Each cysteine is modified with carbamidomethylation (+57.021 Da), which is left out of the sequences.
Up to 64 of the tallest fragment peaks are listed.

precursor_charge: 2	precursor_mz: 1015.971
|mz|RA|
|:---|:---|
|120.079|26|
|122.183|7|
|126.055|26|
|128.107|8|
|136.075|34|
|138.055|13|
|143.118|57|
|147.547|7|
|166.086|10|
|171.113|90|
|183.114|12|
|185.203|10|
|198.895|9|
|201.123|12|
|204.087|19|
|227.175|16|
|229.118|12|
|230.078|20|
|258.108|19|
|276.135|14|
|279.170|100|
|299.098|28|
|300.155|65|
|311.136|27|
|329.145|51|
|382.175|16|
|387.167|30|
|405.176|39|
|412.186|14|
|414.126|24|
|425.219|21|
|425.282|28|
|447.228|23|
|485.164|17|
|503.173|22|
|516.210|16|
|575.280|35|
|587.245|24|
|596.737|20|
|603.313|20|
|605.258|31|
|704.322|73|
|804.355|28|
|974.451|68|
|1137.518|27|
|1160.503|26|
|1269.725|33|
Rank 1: AVEFQEAQAYADDNSLLF
Confidence: near certain
PTMs: none
Matched intensity: 65%
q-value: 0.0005
Termini: one end was not made by the enzyme
Marked peaks:
ion	m/z
immonium F	120.079
immonium Y	136.075
a2	143.118
y1	166.086
b2	171.113
int(SL-H2O)	183.114
int(SL)	201.123
int(LL)	227.175
int(VE)	229.118
int(DN)	230.078
int(QE)	258.108
int(FQ)	276.135
y2	279.170
b3	300.155
int(QEA-H2O)	311.136
int(QEA)	329.145
int(EFQ-H2O)	387.167
int(EFQ)	405.176
b4	447.228
b5	575.280
b6	704.322
b9	974.451
b10	1137.518

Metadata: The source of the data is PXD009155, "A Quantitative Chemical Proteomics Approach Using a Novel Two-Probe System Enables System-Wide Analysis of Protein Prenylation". The study's record names Homo sapiens and Mus musculus. The digesting enzyme was trypsin. The instrument was Q Exactive.